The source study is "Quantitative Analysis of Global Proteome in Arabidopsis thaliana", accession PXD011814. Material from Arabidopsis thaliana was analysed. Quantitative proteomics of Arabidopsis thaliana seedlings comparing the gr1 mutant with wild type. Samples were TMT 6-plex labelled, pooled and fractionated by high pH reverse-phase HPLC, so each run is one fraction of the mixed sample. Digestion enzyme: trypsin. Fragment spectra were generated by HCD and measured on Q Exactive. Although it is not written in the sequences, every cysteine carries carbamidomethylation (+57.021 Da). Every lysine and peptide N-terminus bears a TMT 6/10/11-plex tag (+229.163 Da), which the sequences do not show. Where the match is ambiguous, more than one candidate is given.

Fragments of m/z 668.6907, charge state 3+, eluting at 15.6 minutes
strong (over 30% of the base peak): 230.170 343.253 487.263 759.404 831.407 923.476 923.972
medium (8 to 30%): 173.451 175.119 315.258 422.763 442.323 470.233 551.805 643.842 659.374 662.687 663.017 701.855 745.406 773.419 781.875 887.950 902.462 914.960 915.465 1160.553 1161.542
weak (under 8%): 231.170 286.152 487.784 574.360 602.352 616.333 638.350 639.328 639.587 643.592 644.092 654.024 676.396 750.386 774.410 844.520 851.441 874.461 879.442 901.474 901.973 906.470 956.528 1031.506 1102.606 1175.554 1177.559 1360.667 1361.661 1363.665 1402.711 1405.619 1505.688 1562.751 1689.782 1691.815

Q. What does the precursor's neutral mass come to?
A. Neutral mass = 3 × (m/z − 1.00728) = 2003.050 Da.

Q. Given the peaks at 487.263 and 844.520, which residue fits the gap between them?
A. Spacing 357.257 -> lysine (K) with a TMT 6/10/11-plex tag, residue mass 357.258.

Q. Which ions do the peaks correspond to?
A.
175.12 y1
487.26 y4
844.52 y5
422.76 y5²⁺
1102.61 y7
551.81 y7²⁺
616.33 y8²⁺
1402.71 y10
701.86 y10²⁺
1562.75 y11
781.88 y11²⁺
831.41 y12²⁺
343.25 b1
442.32 b2
602.35 b3
659.37 b4
773.42 b5
902.46 b6
1031.51 b7
1160.55 b8
759.40 b9²⁺
851.44 b11²⁺
286.15 y2-NH3
470.23 y4-NH3
956.53 y6-NH3
906.47 b12-H2O²⁺
315.26 a1
574.36 a3
874.46 a6
662.69 parent-H2O³⁺
663.02 parent-NH3³⁺
230.17 intact tag

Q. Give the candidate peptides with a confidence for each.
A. IVCGNEEEKPSQR - 99%